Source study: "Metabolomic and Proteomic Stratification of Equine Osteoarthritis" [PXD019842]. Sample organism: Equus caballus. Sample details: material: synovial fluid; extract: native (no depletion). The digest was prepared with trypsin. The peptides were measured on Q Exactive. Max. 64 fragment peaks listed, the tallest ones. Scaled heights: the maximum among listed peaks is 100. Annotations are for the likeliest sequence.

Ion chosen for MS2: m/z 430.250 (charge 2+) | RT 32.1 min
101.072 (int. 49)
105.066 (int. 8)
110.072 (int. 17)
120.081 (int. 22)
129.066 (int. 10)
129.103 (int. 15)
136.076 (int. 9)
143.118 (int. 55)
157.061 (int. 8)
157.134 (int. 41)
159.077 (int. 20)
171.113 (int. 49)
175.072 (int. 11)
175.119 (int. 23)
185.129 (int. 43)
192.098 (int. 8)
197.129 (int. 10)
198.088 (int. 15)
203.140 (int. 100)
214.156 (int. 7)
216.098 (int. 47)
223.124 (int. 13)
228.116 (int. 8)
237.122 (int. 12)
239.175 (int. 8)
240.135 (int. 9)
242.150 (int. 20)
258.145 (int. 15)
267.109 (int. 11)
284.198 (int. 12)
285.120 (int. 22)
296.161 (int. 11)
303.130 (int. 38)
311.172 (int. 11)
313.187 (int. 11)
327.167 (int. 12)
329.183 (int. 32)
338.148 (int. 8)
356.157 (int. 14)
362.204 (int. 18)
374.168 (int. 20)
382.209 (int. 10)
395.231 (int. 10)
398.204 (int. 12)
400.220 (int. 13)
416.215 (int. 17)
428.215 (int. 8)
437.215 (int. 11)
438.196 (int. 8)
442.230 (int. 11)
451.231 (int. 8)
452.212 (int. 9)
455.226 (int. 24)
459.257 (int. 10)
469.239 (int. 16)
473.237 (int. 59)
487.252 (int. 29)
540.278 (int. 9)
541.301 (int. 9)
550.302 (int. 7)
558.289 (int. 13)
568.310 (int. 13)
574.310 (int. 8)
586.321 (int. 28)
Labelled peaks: {"y2+": 203.140, "b2+": 171.113, "b3+": 258.145, "b5+": 473.237, "b6+": 586.321, "y2-H2O+": 185.129, "b3-H2O+": 240.135, "b4-H2O+": 327.167, "b5-H2O+": 455.226, "b6-H2O+": 568.310, "a2+": 143.118, "internal SSQ-H2O": 285.120, "internal SSQ": 303.130, "internal SQL-H2O": 311.172, "internal QLA": 313.187, "internal SQL": 329.183, "internal ASSQ": 374.168, "internal SQLA": 400.220, "internal SSQL": 416.215, "Imm-Q": 101.072}
Peptide: VASSQLALA
Confidence: almost certain
Theoretical neutral mass: 858.4811 Da
Bond coverage: 5 of 8
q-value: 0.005
Species: Equus caballus
Measured neutral mass: 858.485 Da
Order taken from the database: V1-A2, S4-Q5, L8-A9